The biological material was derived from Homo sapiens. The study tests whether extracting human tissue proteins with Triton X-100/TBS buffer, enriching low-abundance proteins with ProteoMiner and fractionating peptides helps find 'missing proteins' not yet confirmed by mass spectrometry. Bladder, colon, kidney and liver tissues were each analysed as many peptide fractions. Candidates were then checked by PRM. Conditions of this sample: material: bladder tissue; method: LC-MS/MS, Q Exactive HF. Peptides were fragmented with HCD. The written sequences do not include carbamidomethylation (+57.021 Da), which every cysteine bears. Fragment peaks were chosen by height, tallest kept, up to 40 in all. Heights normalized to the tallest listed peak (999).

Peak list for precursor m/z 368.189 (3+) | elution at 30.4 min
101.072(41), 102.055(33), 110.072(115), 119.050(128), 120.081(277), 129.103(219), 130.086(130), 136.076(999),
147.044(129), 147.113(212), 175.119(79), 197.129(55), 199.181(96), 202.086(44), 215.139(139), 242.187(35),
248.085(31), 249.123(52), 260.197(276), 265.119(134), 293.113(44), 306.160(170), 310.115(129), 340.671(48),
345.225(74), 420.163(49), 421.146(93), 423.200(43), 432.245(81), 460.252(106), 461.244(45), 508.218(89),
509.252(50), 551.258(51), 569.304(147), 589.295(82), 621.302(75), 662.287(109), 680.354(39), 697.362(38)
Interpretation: YEIQHGDLK
Confidence: confident
Modifications: none
Molecular formula: C49H75N13O16
Monoisotopic mass: 1101.5455 Da
Intensity explained: 58%
Bonds covered: 6 of 8
From protein: Dynein axonemal assembly factor 10 (DNAAF10, Q96MX6)
Residues: 49-57
Organism: Homo sapiens
Fragment annotation:
101.072(41) [imm Q], 102.055(33) [imm E], 110.072(115) [imm H], 119.050(128) [n/a], 120.081(277) [n/a], 129.103(219) [y1-H2O], 130.086(130) [y1-NH3], 136.076(999) [imm Y],
147.044(129) [n/a], 147.113(212) [y1], 175.119(79) [n/a], 197.129(55) [n/a], 199.181(96) [n/a], 202.086(44) [n/a], 215.139(139) [n/a], 242.187(35) [y2-H2O],
248.085(31) [n/a], 249.123(52) [n/a], 260.197(276) [y2], 265.119(134) [a2], 293.113(44) [b2], 306.160(170) [n/a], 310.115(129) [internal HGD], 340.671(48) [y6-NH3 2+],
345.225(74) [n/a], 420.163(49) [n/a], 421.146(93) [n/a], 423.200(43) [internal HGDL], 432.245(81) [y4], 460.252(106) [n/a], 461.244(45) [y8-H2O 2+], 508.218(89) [n/a],
509.252(50) [n/a], 551.258(51) [n/a], 569.304(147) [y5], 589.295(82) [n/a], 621.302(75) [n/a], 662.287(109) [n/a], 680.354(39) [n/a], 697.362(38) [y6]